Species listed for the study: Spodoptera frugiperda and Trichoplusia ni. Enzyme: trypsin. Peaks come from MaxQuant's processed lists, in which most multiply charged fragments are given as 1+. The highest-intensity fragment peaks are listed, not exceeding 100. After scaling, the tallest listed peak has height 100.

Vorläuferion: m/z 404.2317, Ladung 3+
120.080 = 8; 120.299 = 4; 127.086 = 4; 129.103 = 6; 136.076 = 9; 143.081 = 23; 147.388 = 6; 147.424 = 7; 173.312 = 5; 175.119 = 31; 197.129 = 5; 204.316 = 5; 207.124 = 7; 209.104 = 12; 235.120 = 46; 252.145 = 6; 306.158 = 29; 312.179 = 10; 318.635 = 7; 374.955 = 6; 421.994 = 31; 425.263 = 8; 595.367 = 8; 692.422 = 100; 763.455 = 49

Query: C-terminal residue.
The residue is arginine (R).

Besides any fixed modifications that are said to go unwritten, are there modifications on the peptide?
None.

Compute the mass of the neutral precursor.
The value is 1209.673 Da, the product of (m/z − 1.00728) and 3.

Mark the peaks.
175.119 → y1
312.179 → y2
425.263 → y3
595.367 → y5
692.422 → y6
763.455 → y7
143.081 → b2
207.124 → int(PH-CO)
209.104 → int(HA)
235.120 → int(PH)
306.158 → int(APH)

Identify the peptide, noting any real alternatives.
* AAAPHAPGLLHR (confidence 99%)

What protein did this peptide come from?
Conserved oligomeric Golgi complex subunit 4 (LOC113501375, A0A7E5WCD6, Trichoplusia ni), residues 256 to 267.